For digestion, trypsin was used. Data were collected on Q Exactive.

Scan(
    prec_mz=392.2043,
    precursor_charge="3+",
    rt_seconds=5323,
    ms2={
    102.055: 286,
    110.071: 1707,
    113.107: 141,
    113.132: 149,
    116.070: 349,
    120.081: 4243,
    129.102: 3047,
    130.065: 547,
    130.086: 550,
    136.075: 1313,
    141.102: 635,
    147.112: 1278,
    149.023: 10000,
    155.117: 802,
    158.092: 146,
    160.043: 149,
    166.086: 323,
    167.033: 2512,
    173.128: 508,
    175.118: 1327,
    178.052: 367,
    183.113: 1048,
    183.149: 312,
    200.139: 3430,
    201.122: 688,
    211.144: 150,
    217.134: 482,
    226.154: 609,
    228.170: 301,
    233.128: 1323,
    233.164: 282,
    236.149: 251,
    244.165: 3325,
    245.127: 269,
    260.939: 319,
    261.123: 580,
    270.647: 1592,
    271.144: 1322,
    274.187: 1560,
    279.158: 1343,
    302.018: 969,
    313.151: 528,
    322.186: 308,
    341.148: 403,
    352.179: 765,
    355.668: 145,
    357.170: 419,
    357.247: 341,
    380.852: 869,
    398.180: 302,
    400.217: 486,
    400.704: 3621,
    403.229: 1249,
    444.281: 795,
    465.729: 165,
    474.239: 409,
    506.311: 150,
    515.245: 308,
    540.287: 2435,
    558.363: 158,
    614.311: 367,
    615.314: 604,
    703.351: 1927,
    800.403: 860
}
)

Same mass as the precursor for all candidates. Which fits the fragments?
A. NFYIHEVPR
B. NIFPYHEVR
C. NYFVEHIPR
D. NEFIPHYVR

NIFPYHEVR (B).

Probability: 99%
Peak assignments: 120.081 -> Imm-F | 400.704 -> y6^2 | 200.139 -> a2 | 540.287 -> y4 | 703.351 -> y5 | 110.071 -> Imm-H | 270.647 -> y4^2 | 274.187 -> y2 | 175.118 -> y1 | 136.075 -> Imm-Y | 403.229 -> y3 | 800.403 -> y6 | 352.179 -> y5^2 | 474.239 -> y7^2 | 398.180 -> internal PYH | 102.055 -> Imm-E | 465.729 -> y7-17^2 | 158.092 -> y1-17